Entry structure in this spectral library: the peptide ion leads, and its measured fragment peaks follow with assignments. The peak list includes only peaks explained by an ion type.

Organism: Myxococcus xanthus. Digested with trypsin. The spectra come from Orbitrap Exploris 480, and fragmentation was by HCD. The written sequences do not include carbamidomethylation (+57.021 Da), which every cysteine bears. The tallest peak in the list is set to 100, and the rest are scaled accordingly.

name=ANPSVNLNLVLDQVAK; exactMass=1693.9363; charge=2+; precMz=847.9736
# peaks
266.151; 19 internal PSV-H2O
284.158; 10 internal PSV
317.220; 10 y_3
352.159; 13 b_4-H2O
451.235; 12 b_5-H2O
560.301; 19 y_5
673.382; 21 y_6
679.347; 12 b_7-NH3
696.366; 16 b_7
746.918; 12 y_14-NH3^2
755.436; 100 y_14^2
772.456; 22 y_7
839.464; 10 precursor-NH3^2
885.535; 24 y_8
999.581; 30 y_9
1112.676; 23 y_10
1226.707; 60 y_11
1325.774; 16 y_12
1326.782; 16 y_12+i
P(correct): 99%

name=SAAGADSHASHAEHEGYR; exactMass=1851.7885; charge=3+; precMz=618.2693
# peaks
269.126; 8 b_4-H2O
395.203; 15 y_3
524.245; 10 y_4
541.905; 37 y_15^3
565.580; 80 y_16^3
578.760; 15 y_10^2
589.259; 26 y_17^3
612.268; 8 precursor-H2O^3
647.290; 24 y_11^2
661.304; 19 y_5
690.803; 23 y_12^2
691.309; 25 y_12^2+i
748.312; 40 y_13^2
783.838; 20 y_14^2
784.340; 21 y_14^2+i
790.353; 14 y_6
803.349; 7 y_15-H2O^2
812.348; 90 y_15^2
838.866; 8 y_16-H2O^2
847.867; 100 y_16^2
861.383; 18 y_7
883.378; 6 y_17^2
998.452; 9 y_8
1085.478; 15 y_9
1156.517; 13 y_10
P(correct): 99%